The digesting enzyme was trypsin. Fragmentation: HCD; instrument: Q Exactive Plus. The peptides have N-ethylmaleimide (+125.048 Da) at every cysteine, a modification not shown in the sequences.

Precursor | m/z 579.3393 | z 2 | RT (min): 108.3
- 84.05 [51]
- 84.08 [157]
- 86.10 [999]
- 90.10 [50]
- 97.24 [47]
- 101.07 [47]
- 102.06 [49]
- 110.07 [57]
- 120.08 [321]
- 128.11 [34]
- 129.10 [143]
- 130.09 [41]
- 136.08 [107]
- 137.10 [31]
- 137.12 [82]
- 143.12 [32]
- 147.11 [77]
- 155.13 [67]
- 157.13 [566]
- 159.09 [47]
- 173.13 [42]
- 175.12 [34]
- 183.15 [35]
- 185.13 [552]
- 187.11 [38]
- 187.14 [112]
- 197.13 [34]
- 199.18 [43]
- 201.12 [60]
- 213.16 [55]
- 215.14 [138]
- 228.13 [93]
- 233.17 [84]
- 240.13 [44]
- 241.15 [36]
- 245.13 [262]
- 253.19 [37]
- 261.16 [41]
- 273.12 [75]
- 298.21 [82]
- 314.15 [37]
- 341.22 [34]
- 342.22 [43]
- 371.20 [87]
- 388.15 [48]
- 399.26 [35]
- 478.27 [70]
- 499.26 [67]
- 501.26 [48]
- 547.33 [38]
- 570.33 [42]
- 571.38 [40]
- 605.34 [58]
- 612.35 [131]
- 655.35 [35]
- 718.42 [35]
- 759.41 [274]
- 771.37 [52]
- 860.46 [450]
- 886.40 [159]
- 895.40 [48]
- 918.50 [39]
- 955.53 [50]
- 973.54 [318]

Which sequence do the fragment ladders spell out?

Precursor m/z 579.3393, charge 2+, neutral mass 1156.664 Da.

y ions: C-terminus first, starting mass water plus a proton (19.018):
y1 155.13: +136.11 = K(+8.01)
y3 371.20: +216.07 = maybe D + T, or E + S; order not shown
y4 499.26: +128.06 = Q
y5 612.35: +113.09 = L/I
y6 759.41: +147.06 = F
y7 860.46: +101.05 = T
y8 973.54: +113.08 = L/I
Last y ion to whole peptide (MH+): 184.13 = maybe A + L/I; order not shown

Beginning at a proton (1.007), read the b ions from the N-terminus:
b2 185.13: +184.12 = maybe A + L/I; order not shown
b3 298.21: +113.08 = L/I
b4 399.26: +101.05 = T

Partial sequence: [184.12]LTFLQ[216.07]K(+8.01). Mass does not tell L from I, so L stands for either.

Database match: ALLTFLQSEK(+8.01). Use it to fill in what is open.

The gap of 184.12 is AL, calculated 184.121.
The gap of 216.07 is SE, calculated 216.075.
Calculated mass 1156.658 Da; observed 1156.664 Da.

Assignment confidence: 99%
Ion assignments: y1 155.13, y3 371.20, y4 499.26, y5 612.35, y6 759.41, y7 860.46, y8 973.54, b2 185.13, b3 298.21, b4 399.26, y1-H2O 137.12, y8-H2O 955.53, y8-H2O 2+ 478.27, a2 157.13, prec-H2O 2+ 570.33, int. LT-CO 187.14, int. LT-H2O 197.13, int. LT 215.14, int. FL-CO 233.17, int. FL 261.16, imm. E-H2O 84.05, imm. L/I 86.10, imm. Q 101.07, imm. E 102.06, imm. F 120.08